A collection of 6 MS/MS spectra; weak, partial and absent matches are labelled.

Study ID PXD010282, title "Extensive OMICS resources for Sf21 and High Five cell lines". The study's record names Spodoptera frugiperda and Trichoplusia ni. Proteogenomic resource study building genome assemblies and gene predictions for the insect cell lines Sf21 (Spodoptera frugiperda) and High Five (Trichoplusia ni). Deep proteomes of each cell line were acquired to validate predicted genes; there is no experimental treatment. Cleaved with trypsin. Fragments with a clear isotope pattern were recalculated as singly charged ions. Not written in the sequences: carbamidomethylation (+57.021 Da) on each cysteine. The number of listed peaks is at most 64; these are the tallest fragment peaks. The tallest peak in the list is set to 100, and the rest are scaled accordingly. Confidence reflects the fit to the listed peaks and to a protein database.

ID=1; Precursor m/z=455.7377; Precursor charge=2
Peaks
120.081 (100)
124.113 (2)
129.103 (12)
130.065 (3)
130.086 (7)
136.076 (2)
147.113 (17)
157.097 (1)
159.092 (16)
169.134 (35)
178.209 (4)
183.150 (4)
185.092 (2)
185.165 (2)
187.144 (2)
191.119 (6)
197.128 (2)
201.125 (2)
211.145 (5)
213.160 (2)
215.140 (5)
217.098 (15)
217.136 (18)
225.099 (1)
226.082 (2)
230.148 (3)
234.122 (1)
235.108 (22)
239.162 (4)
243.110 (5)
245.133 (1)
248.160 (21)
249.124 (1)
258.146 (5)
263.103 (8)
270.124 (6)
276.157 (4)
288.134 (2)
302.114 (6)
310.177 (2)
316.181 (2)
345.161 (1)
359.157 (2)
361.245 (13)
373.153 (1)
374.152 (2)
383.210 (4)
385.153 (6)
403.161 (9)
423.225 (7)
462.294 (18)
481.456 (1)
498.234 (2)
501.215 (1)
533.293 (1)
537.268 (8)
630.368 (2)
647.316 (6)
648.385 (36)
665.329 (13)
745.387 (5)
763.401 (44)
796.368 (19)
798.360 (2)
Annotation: y1 +K at 147.113, y2 +T at 248.160, y3 +L at 361.245, y4 +T at 462.294, y6 +DW at 763.401, b2 +FD at 263.103, y1-H2O at 129.103, y1-NH3 at 130.086, y2-H2O at 230.148, y5-H2O at 630.368, y6-H2O at 745.387, a2 at 235.108, internal-TL-CO at 187.144, internal-TL-H2O at 197.128, internal-TL at 215.140, internal-WT-H2O at 270.124, internal-WT at 288.134, internal-DW at 302.114, internal-DWT-H2O at 385.153, internal-DWT at 403.161, imm(F) at 120.081, imm(W) at 159.092
Top hit: FDWTLTK (95%)
Intensity explained: 58%; Cleavages seen: 6 of 6; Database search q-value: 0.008

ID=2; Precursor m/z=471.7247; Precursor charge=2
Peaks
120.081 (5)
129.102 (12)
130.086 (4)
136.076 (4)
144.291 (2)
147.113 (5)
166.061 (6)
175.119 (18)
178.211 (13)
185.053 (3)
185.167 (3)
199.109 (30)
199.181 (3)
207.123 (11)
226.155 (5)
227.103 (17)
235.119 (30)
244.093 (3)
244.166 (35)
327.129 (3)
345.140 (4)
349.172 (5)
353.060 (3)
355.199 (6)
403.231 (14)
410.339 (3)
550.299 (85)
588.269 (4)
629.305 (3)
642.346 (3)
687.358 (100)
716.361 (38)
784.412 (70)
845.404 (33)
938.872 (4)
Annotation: none made
Top hit: unassigned

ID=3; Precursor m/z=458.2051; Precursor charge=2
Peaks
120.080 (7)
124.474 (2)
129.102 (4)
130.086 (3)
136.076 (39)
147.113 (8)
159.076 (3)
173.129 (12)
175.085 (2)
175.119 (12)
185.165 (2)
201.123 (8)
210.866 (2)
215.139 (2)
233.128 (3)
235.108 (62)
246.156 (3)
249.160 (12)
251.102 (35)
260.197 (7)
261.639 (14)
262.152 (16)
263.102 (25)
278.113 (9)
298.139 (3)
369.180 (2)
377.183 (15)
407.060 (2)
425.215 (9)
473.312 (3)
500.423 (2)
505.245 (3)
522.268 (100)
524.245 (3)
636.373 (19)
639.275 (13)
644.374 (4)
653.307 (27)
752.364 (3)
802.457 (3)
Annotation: y1 +R at 175.119, y2 +S at 262.152, y3 +Y at 425.215, y4 +P at 522.268, y4++ at 261.639, y5 +M at 653.307, b2 +DF at 263.102, y4-NH3 at 505.245, a2 at 235.108, internal-YS at 251.102, imm(F) at 120.080, imm(Y) at 136.076
Top hit: DFMPYSR (85%); else another sequence or form (15%)
Intensity explained: 69%; Cleavages seen: 5 of 6; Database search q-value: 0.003

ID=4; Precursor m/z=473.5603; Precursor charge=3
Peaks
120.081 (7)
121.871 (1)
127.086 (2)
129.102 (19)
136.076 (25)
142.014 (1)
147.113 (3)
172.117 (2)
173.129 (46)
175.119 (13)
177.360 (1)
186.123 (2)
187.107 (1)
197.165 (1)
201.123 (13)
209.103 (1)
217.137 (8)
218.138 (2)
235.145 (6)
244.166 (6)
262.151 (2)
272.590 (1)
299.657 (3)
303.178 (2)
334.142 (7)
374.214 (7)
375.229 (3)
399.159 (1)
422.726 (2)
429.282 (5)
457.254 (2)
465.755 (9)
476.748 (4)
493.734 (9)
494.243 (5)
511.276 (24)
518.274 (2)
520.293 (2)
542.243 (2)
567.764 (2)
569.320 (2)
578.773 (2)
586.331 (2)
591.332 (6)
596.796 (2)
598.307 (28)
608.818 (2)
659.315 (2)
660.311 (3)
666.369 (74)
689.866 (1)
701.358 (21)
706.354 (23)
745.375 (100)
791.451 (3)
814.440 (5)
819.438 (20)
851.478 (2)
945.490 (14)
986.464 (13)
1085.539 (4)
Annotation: none made
Top hit: unidentified

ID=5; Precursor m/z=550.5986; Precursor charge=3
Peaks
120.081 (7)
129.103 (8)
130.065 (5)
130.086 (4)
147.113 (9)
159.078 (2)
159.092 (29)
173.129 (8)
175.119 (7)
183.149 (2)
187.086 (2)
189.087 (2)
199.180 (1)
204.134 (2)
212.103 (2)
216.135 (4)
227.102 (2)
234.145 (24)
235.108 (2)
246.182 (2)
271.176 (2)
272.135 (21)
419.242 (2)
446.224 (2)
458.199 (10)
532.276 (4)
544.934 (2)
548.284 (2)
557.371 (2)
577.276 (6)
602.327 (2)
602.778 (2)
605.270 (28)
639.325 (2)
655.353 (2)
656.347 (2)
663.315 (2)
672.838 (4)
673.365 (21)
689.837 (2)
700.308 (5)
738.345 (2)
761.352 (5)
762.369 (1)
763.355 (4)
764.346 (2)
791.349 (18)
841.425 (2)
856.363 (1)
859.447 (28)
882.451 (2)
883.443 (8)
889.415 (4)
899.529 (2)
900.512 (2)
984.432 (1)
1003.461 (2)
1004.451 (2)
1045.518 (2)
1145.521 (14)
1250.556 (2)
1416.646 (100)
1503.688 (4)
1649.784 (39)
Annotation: none made
Top hit: no peptide assigned

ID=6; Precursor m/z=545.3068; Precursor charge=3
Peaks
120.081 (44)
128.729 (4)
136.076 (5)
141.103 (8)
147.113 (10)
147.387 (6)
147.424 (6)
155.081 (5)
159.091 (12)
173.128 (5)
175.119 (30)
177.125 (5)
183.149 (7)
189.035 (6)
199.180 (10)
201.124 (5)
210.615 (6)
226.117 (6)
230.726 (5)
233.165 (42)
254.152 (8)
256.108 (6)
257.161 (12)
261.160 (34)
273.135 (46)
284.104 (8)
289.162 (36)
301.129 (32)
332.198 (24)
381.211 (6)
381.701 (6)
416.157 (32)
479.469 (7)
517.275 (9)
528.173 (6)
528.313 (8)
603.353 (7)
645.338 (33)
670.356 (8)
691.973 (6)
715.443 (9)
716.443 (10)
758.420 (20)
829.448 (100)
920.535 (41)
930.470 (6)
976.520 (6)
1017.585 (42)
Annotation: none made
Top hit: unidentified